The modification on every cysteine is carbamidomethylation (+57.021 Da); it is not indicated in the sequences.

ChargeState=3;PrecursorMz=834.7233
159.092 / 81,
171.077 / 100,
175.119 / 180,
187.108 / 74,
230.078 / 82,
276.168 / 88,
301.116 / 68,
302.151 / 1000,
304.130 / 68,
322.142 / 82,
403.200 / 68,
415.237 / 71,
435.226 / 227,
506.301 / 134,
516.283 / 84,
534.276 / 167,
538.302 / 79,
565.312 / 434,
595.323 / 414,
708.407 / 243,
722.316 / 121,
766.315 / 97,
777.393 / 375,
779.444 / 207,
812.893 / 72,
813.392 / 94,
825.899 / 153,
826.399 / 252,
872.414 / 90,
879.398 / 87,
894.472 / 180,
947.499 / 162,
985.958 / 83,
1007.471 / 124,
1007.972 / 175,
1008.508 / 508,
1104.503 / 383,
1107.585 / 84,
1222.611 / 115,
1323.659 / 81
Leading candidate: AVDAM(+15.99)DFINDATDVNDALGYVTR (very high)
Mods: oxidation on M5; Formula: C106H164N28O40S; Mass error: +4.0 ppm; Share of listed intensity explained: 35%; Cleavages seen: 13 of 22; Source protein: Collagen alpha-1(VI) chain (COL6A1, P12109); Location: 903-925; Protein's organism: Homo sapiens; Termini: one end was not made by the enzyme; Stretches of unproven order: A1-F7, N9-A11, Y20-V21
Assignments:
m/z 175.12: y1
m/z 276.17: y2
m/z 538.30: y4
m/z 595.32: y5
m/z 708.41: y6
m/z 779.44: y7
m/z 894.47: y8
m/z 1008.51: y9
m/z 1107.59: y10
m/z 1222.61: y11
m/z 1323.66: y12
m/z 766.32: b7
m/z 879.40: b8
m/z 813.39: precursor-CH4SO^3
m/z 301.12: int NDA

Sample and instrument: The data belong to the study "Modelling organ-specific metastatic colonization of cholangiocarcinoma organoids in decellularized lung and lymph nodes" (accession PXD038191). Taxon: Homo sapiens. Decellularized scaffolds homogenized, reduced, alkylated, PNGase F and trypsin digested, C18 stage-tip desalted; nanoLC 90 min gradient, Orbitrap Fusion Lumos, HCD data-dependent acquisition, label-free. Recorded for this sample: material: decellularized lung tissue. Protein digestion was performed with trypsin. Peptides were fragmented with HCD and the spectra were recorded on Orbitrap Fusion Lumos.